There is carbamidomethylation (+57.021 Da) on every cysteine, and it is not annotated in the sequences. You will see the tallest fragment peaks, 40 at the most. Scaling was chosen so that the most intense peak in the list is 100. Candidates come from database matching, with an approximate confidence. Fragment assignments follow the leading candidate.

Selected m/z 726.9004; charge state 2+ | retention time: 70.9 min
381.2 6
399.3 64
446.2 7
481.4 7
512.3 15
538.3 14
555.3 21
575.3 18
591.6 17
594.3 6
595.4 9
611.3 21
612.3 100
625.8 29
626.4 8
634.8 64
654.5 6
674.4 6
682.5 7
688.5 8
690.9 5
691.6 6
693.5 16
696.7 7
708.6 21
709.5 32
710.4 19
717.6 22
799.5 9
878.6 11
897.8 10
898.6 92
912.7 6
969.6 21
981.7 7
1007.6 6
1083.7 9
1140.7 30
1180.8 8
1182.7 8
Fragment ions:
y3 +QYK[+8.0142]: 446.2
y4 +E: 575.3
y5 +L: 688.5
y7 +PL: 898.6
y8 +A: 969.6
y9 +N: 1083.7
y10 +G: 1140.7
y11++ +Q: 634.8
y12++ +I: 691.6
b6: 555.3
b9 +PLL: 878.6
b10 +E: 1007.6
y12-H2O++: 682.5
b6-NH3: 538.3
Sequences that fit:
#1 AIQGNAPLLEQYK[+8.0142] - 99%
PTMs: a heavy SILAC label on K13 | Monoisotopic mass: 1451.7864 Da | Matched intensity: 40% | Bond coverage: 9 of 12 | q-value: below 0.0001 | Protein match: Type I restriction enzyme endonuclease subunit (hsdR, A0A0H3K5Q7) | Organism: Staphylococcus aureus | Measured neutral mass: 1451.786 Da

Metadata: Taxon: Staphylococcus aureus subsp. aureus str. Newman. Digestion enzyme: trypsin. Fragmentation: CID. Expect fragment mass errors of up to 0.5 m/z.